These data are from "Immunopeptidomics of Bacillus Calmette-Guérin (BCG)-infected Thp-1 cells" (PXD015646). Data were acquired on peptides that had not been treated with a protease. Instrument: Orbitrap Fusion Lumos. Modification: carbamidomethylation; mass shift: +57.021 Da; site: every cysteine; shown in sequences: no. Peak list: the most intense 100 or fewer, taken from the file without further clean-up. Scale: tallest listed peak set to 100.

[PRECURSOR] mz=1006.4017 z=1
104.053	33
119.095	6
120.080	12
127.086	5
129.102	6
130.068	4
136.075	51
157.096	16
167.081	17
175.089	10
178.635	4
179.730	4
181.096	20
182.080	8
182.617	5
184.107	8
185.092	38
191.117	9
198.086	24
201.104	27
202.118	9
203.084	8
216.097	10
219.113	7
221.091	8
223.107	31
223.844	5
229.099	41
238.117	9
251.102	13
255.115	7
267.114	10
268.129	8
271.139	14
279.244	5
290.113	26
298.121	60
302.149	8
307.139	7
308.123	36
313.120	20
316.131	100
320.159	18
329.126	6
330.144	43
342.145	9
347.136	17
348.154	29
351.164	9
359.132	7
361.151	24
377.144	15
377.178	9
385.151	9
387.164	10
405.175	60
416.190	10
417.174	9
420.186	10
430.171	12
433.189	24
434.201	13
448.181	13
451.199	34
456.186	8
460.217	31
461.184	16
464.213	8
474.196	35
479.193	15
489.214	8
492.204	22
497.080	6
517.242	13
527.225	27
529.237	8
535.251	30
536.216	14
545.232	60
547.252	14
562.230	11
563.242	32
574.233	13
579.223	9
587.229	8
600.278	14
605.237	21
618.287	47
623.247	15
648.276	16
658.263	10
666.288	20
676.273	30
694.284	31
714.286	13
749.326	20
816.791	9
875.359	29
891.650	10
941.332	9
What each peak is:
182.080	y1
313.120	y2
875.359	y8
229.099	b2
316.131	b3
479.193	b4
536.216	b5
623.247	b6
694.284	b7
461.184	b4-H2O
605.237	b6-H2O
676.273	b7-H2O
201.104	a2
451.199	a4
666.288	a7
198.086	internal GSA-H2O
216.097	internal GSA
290.113	internal SAM
308.123	internal SYG
330.144	internal PSY-H2O
347.136	internal GSAM
348.154	internal PSY
405.175	internal PSYG
492.204	internal PSYGS
563.242	internal PSYGSA
104.053	Imm-M
136.075	Imm-Y
Ranked matches:
  MPSYGSAMY: confident, 99%
Mods: none | Precursor mass error: +0.8 ppm | Cleavages seen: 8 of 8 | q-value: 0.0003 | Residues the ladder does not order: none